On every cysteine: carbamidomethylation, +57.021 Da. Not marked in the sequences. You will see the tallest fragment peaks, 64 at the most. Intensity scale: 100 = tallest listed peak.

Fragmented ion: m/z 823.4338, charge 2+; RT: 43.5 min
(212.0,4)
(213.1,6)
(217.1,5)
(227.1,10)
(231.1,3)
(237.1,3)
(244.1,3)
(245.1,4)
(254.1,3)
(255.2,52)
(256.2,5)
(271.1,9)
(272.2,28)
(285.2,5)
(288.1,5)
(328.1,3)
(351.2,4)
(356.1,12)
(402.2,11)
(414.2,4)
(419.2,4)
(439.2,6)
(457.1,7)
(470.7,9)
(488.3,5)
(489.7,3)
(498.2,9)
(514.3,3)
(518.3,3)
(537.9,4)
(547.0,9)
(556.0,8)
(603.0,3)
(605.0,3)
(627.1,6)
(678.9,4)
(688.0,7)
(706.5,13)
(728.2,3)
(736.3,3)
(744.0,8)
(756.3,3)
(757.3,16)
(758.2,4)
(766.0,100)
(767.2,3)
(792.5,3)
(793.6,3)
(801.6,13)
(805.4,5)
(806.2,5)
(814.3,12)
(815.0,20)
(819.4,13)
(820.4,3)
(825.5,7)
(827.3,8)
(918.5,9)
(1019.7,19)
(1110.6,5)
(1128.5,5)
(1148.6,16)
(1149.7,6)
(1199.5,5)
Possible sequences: {"DRPEETVISTVMLR": "confident"}
PTMs: none; Molecular formula: C69H120N20O24S; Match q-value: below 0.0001; Protein: Ribonuclease R (rnr, O32231); Location: 518-531; Protein's organism: Bacillus subtilis; Measured neutral mass: 1644.853 Da; Order not fixed by the main ion series: P3-E4, S9-T10, L13-R14
Interpreted peaks: 244.1 a(2), 254.1 b(2)-H2O, 255.2 b(2)-NH3, 271.1 y(2)-NH3, 272.2 b(2), 288.1 y(2), 351.2 b(3)-H2O, 402.2 y(3)-NH3, 419.2 y(3), 470.7 b(8)++, 498.2 b(4), 518.3 y(4), 627.1 b(5), 688.0 y(12)++, 706.5 y(6), 728.2 b(6), 766.0 y(13)++, 814.3 precursor-H2O++, 819.4 y(7), 820.4 y(7) isotope, 827.3 b(7), 918.5 y(8), 1019.7 y(9), 1110.6 b(10)-H2O, 1128.5 b(10), 1148.6 y(10), 1149.7 y(10) isotope

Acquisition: Sampled organism(s): Bacillus subtilis subsp. subtilis NCIB 3610 = ATCC 6051 = DSM 10. Sample conditions: strain: NCIB 3610; material: pellicle biofilm cells; time: 28 h. The proteins underwent trypsin digestion. How were the ions fragmented? By HCD. Fragment masses are of low resolution, good to about 0.5 m/z.